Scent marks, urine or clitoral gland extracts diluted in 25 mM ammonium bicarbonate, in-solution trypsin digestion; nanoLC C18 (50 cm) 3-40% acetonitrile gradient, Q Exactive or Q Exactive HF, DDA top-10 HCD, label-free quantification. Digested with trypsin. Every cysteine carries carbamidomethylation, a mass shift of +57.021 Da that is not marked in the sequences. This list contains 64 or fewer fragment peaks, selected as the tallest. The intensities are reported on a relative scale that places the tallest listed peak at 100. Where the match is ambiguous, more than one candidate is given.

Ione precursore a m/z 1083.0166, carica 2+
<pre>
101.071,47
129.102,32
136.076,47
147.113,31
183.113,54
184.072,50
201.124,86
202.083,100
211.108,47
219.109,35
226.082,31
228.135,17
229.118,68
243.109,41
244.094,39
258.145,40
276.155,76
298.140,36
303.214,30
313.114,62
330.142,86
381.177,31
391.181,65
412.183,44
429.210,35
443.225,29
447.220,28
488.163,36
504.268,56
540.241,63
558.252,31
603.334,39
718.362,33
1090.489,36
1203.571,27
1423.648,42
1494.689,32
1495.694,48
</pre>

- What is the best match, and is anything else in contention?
  EVSNQIAGYLNEEDVLDQ(+0.98)K (confidence 0.99)

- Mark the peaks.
  imm(Q) = 101.071 | y1-H2O = 129.102 | imm(Y) = 136.076 | y1 = 147.113 | SN-H2O internal = 184.072 | a2 = 201.124 | SN internal = 202.083 | b2-H2O = 211.108 | NE-H2O internal = 226.082 | LN internal = 228.135 | b2 = 229.118 | NQ internal = 243.109 | NE internal = 244.094 | y2-H2O = 258.145 | y2 = 276.155 | b3-H2O = 298.140 | SNQ internal = 330.142 | y3 = 391.181 | b4-H2O = 412.183 | VSNQ internal = 429.210 | SNQI internal = 443.225 | NEED internal = 488.163 | y4 = 504.268 | b5-H2O = 540.241 | b5 = 558.252 | y5 = 603.334 | y6 = 718.362 | y9 = 1090.489 | y10 = 1203.571 | y12 = 1423.648 | y13 = 1494.689 | y13 M+1 = 1495.694

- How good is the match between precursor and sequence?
  Error in ppm: +0.7 (calculated m/z 1083.0159).